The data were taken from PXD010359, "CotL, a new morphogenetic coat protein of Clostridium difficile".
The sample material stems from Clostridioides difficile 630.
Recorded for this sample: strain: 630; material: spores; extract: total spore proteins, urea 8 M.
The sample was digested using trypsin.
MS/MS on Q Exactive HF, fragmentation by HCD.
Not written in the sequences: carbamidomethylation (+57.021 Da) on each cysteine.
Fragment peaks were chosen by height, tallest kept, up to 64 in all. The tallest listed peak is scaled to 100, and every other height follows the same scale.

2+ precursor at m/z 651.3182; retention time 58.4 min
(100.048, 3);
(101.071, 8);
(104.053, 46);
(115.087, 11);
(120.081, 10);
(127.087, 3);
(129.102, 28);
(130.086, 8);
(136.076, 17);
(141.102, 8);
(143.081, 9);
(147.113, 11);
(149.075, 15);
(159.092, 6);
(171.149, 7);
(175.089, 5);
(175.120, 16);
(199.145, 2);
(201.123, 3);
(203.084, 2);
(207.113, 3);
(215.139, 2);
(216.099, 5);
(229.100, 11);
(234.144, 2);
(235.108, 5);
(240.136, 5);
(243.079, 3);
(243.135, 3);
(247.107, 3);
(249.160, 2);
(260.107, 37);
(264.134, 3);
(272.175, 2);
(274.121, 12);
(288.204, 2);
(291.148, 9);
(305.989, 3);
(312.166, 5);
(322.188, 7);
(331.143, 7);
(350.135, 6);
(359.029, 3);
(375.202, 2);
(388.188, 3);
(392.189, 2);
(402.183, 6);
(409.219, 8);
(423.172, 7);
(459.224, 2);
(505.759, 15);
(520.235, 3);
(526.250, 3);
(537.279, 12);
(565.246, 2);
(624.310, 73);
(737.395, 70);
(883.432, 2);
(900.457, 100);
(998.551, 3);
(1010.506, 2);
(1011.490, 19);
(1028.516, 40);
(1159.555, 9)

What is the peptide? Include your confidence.
AAMQYLSQSFR [confident]

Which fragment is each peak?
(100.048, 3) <?>;
(101.071, 8) <imm Q>;
(104.053, 46) <imm M>;
(115.087, 11) <a2+>;
(120.081, 10) <imm F>;
(127.087, 3) <?>;
(129.102, 28) <?>;
(130.086, 8) <?>;
(136.076, 17) <imm Y>;
(141.102, 8) <?>;
(143.081, 9) <b2+>;
(147.113, 11) <?>;
(149.075, 15) <?>;
(159.092, 6) <?>;
(171.149, 7) <?>;
(175.089, 5) <internal-AM-CO>;
(175.120, 16) <y1+>;
(199.145, 2) <?>;
(201.123, 3) <internal-LS>;
(203.084, 2) <internal-AM>;
(207.113, 3) <internal-SF-CO>;
(215.139, 2) <?>;
(216.099, 5) <internal-SQ>;
(229.100, 11) <?>;
(234.144, 2) <?>;
(235.108, 5) <internal-SF>;
(240.136, 5) <?>;
(243.079, 3) <?>;
(243.135, 3) <?>;
(247.107, 3) <?>;
(249.160, 2) <?>;
(260.107, 37) <internal-MQ>;
(264.134, 3) <?>;
(272.175, 2) <?>;
(274.121, 12) <b3+>;
(288.204, 2) <?>;
(291.148, 9) <?>;
(305.989, 3) <?>;
(312.166, 5) <?>;
(322.188, 7) <y2+>;
(331.143, 7) <internal-AMQ>;
(350.135, 6) <?>;
(359.029, 3) <?>;
(375.202, 2) <?>;
(388.188, 3) <?>;
(392.189, 2) <y3-NH3+>;
(402.183, 6) <b4+>;
(409.219, 8) <y3+>;
(423.172, 7) <internal-MQY>;
(459.224, 2) <?>;
(505.759, 15) <y8-H2O++>;
(520.235, 3) <?>;
(526.250, 3) <?>;
(537.279, 12) <y4+>;
(565.246, 2) <b5+>;
(624.310, 73) <y5+>;
(737.395, 70) <y6+>;
(883.432, 2) <y7-NH3+>;
(900.457, 100) <y7+>;
(998.551, 3) <?>;
(1010.506, 2) <y8-H2O+>;
(1011.490, 19) <y8-NH3+>;
(1028.516, 40) <y8+>;
(1159.555, 9) <y9+>

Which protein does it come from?
Spore coat protein-manganese catalase (cotG, Q186C1), residues 38 to 48.

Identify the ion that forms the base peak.
The ion observed at m/z 900.457 is y7+. It represents the last 7 residues (YLSQSFR), charge 1+.